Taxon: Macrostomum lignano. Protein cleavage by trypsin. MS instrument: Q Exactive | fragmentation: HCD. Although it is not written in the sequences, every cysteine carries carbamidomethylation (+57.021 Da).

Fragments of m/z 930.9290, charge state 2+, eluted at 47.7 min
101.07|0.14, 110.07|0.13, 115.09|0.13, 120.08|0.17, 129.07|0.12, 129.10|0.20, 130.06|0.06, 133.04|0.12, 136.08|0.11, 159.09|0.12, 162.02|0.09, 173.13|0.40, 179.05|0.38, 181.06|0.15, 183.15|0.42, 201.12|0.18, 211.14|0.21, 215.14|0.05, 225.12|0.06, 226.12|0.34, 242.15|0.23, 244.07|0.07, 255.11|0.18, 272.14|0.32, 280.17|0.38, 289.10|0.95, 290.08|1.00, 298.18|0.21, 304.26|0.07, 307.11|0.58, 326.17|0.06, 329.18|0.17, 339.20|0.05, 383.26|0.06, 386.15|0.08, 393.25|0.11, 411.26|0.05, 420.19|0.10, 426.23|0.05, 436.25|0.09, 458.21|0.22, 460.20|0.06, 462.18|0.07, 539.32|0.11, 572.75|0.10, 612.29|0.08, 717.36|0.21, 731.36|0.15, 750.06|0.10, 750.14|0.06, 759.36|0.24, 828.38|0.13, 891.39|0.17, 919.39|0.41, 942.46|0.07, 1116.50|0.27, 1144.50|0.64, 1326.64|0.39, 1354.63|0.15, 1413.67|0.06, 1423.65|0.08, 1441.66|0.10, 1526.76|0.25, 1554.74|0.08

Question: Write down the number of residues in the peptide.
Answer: Length: 15 residues.

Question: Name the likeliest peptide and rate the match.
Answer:
1. DRWPGFCPQPISIQC (0.99)

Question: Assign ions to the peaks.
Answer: 101.07 immonium Q, 120.08 immonium F, 133.04 immonium C(cam), 159.09 immonium W, 173.13 int IS-28, 179.05 y1, 183.15 int PI-28, 201.12 int IS, 211.14 int PI, 226.12 int PQ, 242.15 int IQ, 255.11 b2-17, 272.14 b2, 280.17 int PIS-18, 289.10 y2-18, 290.08 y2-17, 298.18 int PIS, 307.11 y2, 329.18 int SIQ, 339.20 int QPI, 386.15 int CPQ, 411.26 int PISI, 420.19 y3, 426.23 int QPIS, 436.25 int PQPI, 458.21 b3, 460.20 b7(2+), 462.18 int PGFC, 539.32 int PISIQ, 572.75 b9(2+), 612.29 b5, 717.36 y6, 731.36 a6, 759.36 b6, 891.39 a7, 919.39 b7, 942.46 y8, 1116.50 a9, 1144.50 b9, 1326.64 a11, 1354.63 b11, 1413.67 a12, 1423.65 b12-18, 1441.66 b12, 1526.76 a13, 1554.74 b13

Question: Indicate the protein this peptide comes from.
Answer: SCO-spondin (BOX15_Mlig012146g1, A0A267FV83), residues 2018 to 2032 (shared; other genes: 6).